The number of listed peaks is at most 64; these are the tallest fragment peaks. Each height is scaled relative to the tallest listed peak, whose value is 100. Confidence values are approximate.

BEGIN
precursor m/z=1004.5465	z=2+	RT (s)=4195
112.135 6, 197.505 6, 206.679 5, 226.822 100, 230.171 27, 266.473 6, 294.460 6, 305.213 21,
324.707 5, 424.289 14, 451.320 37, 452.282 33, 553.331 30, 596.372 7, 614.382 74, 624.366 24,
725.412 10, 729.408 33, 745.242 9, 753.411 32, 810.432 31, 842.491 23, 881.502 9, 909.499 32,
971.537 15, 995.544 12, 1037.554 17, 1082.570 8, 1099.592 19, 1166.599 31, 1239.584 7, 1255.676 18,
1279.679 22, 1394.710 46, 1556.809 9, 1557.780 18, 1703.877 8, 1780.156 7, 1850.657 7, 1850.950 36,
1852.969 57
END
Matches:
#1 (tmtpro)-FTAEGVQEIDYK(tmtpro), 99%
Mods: a TMTpro tag on the N-terminus and a TMTpro tag on K12
Molecular formula: C79[13C]14H144N16[15N]4O28
Matched intensity: 68%
Bond coverage: 11 of 11
Order not shown by the fragments: none
Assigned peaks: 451.320 -> y1 | 614.382 -> y2 | 729.408 -> y3 | 842.491 -> y4 | 971.537 -> y5 | 1099.592 -> y6 | 1255.676 -> y8 | 1556.809 -> y11 | 452.282 -> b1 | 553.331 -> b2 | 624.366 -> b3 | 753.411 -> b4 | 810.432 -> b5 | 909.499 -> b6 | 1037.554 -> b7 | 1166.599 -> b8 | 1279.679 -> b9 | 1394.710 -> b10 | 1557.780 -> b11 | 1082.570 -> y6-17 | 424.289 -> a1 | 596.372 -> a3 | 725.412 -> a4 | 881.502 -> a6 | 995.544 -> prec-18(2+) | 305.213 -> intact tag

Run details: Proteins were proteolysed with trypsin. The data come from Orbitrap Fusion Lumos.